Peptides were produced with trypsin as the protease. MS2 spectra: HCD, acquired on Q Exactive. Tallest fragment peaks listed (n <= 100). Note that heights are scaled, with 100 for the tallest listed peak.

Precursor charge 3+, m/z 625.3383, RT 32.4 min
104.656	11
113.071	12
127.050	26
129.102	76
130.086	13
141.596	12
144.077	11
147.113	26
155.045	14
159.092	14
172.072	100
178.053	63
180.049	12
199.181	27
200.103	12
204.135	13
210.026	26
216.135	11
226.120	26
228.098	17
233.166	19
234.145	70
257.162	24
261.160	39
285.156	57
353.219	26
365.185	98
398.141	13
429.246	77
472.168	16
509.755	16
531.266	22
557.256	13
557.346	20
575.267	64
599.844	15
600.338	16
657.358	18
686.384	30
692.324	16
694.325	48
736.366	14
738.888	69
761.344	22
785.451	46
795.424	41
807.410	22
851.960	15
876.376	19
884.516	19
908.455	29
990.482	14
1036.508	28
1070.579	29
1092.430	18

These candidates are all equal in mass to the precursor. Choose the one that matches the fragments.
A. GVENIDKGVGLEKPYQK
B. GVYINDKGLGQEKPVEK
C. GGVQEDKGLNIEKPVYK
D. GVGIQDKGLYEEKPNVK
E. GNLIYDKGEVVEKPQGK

Option E.

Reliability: 0.99
Marked peaks: 129.102 = y1-H2O, 130.086 = y1-NH3, 144.077 = a2, 147.113 = y1, 155.045 = b2-NH3, 172.072 = b2, 204.135 = y2, 226.120 = int PQ, 257.162 = a3, 285.156 = b3, 429.246 = y4, 557.346 = y5, 599.844 = y11++, 657.358 = y12++, 686.384 = y6, 738.888 = y13++, 785.451 = y7, 795.424 = y14++, 884.516 = y8, 990.482 = b9, 1070.579 = y10